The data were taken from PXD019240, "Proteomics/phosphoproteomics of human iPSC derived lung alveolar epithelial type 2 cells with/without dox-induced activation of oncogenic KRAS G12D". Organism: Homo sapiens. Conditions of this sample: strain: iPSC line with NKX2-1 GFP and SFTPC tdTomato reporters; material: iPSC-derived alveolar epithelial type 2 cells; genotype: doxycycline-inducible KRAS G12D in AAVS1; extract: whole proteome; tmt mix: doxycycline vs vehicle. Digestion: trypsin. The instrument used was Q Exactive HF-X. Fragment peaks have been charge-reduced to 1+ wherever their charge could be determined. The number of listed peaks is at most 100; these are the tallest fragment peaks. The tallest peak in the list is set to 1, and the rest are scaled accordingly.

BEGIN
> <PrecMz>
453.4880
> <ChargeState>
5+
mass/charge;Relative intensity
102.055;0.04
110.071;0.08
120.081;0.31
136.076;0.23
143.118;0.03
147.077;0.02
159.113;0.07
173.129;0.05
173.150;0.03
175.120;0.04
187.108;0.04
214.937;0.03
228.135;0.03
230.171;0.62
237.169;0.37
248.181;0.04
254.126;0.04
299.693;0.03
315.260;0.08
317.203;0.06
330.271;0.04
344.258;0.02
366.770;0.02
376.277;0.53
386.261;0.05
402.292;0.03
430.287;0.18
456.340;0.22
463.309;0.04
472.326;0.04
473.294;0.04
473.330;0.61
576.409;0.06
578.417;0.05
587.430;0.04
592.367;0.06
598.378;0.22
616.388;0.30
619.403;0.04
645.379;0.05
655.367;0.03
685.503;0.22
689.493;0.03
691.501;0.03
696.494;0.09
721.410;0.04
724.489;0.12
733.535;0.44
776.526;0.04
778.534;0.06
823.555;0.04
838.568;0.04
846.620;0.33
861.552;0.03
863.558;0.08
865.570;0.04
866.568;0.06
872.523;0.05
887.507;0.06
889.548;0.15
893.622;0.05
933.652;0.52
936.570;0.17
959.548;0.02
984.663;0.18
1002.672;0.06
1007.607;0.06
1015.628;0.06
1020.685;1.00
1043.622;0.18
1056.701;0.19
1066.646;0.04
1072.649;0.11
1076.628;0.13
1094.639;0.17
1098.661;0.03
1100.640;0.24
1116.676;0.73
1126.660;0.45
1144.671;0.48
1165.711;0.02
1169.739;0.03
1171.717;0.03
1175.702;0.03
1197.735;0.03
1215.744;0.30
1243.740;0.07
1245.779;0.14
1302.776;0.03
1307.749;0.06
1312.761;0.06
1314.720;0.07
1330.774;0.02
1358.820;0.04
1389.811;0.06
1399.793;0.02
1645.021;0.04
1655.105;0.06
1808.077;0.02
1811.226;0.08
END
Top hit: (tmt)-LLYNRPGTVSSLK(tmt)K(tmt) - 99%
Chemical formula: C95[13C]12H182N23[15N]3O26
Precursor mass error: +0.2 ppm
Matched intensity: 52%
Backbone bonds with an ion: 10 of 13
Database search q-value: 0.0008
Source protein: Protein DEK (DEK, P35659)
Organism: Homo sapiens
Measured neutral mass: 2262.404 Da
Peak assignments: y5 at 1020.685, a8 at 1116.676, tag ion at 230.171, y1 at 376.277, y4 at 933.652, b8 at 1144.671, b8-H2O at 1126.660, y2 at 733.535, y3 at 846.620, a9 at 1215.744, imm. Y at 136.076, b2 at 456.340, b7 at 1043.622, b5 at 889.548, a1 at 315.260, b9 at 1243.740, b10-H2O at 1312.761, y5-H2O at 1002.672, a7 at 1015.628, b5-NH3 at 872.523, b3 at 619.403, y11 at 1645.021, a5 at 861.552, a10 at 1302.776, b11-H2O at 1399.793, b10 at 1330.774, y12 at 1808.077